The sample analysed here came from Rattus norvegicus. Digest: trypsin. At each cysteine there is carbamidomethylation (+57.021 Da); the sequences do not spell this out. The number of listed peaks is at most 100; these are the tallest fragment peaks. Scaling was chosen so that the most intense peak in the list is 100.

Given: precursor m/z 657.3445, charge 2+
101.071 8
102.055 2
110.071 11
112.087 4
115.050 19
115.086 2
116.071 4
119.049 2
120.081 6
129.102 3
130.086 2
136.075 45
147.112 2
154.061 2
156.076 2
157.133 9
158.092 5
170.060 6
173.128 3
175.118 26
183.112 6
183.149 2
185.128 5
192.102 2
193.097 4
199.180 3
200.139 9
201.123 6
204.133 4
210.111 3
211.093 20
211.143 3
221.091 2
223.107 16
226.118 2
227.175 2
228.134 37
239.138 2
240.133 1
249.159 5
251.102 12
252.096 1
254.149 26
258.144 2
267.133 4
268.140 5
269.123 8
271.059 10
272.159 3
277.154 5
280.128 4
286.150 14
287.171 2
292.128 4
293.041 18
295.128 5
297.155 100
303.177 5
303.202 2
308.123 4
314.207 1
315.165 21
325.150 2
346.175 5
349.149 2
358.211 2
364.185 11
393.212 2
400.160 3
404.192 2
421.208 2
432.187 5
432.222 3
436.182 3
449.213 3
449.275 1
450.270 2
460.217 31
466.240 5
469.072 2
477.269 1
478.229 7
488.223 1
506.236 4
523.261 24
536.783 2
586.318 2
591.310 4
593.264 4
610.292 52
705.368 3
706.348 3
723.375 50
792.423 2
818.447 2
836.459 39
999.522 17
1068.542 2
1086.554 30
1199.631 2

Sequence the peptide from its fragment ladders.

The precursor is at m/z 657.3445, its charge is 2+, and its neutral mass is 1312.674 Da.

y series from the C-terminal end, starting value H2O + H+ (19.018):
y1 175.118: +156.100 = R
y2 303.177: +128.059 = Q
y3 466.240: +163.063 = Y
y4 523.261: +57.021 = G
y5 610.292: +87.031 = S
y6 723.375: +113.083 = L/I
y7 836.459: +113.084 = L/I
y8 999.522: +163.063 = Y
y9 1086.554: +87.032 = S
y10 1199.631: +113.077 = L/I
The last y ion falls 114.05 short of MH+, which corresponds to tentatively N, or G + G

b series read N-terminus first; origin at a proton (1.007):
b 115.050: +114.043 = tentatively N, or G + G
b 228.134: +113.084 = L/I
b 315.165: +87.031 = S
b 478.229: +163.064 = Y
b 591.310: +113.081 = L/I

Reading, N- to C-terminus: [gap 114.043]LSYLLSGYQR (unresolved stretches are given as masses). L stands for leucine or isoleucine, which have the same mass.

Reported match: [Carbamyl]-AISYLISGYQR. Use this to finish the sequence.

The gap of 114.043 is [Carbamyl]-A, calculated 114.043.
Peptide mass: 1312.678 Da (calculated).

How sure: 90%
Interpreted peaks: 101.07 [immonium Q]; 112.09 [immonium R-NH3]; 115.05 [b1]; 136.08 [immonium Y]; 158.09 [y1-NH3]; 173.13 [int(IS-CO)]; 175.12 [y1]; 183.11 [int(IS-H2O)]; 193.10 [int(GY-CO)]; 199.18 [int(LI-CO)]; 200.14 [a2]; 201.12 [int(IS)]; 221.09 [int(GY)]; 223.11 [int(SY-CO)]; 227.18 [int(LI)]; 228.13 [b2]; 240.13 [int(ISG-H2O)]; 249.16 [int(YL-CO)]; 251.10 [int(SY)]; 258.14 [int(ISG)]; 277.15 [int(YL)]; 286.15 [y2-NH3]; 287.17 [a3]; 292.13 [int(YQ)]; 297.16 [b3-H2O]; 303.18 [y2]; 308.12 [int(SGY)]; 314.21 [int(LIS)]; 315.17 [b3]; 346.18 [int(ISY-H2O)]; 349.15 [int(GYQ)]; 364.19 [int(ISY)]; 421.21 [int(ISGY)]; 436.18 [int(SGYQ)]; 449.21 [y3-NH3]; 460.22 [b4-H2O]; 466.24 [y3]; 477.27 [int(ISYL)]; 478.23 [b4]; 506.24 [y4-NH3]; 523.26 [y4]; 591.31 [b5]; 593.26 [y5-NH3]; 610.29 [y5]; 705.37 [y6-H2O]; 706.35 [y6-NH3]; 723.38 [y6]; 818.45 [y7-H2O]; 836.46 [y7]; 999.52 [y8]; 1068.54 [y9-H2O]; 1086.55 [y9]; 1199.63 [y10]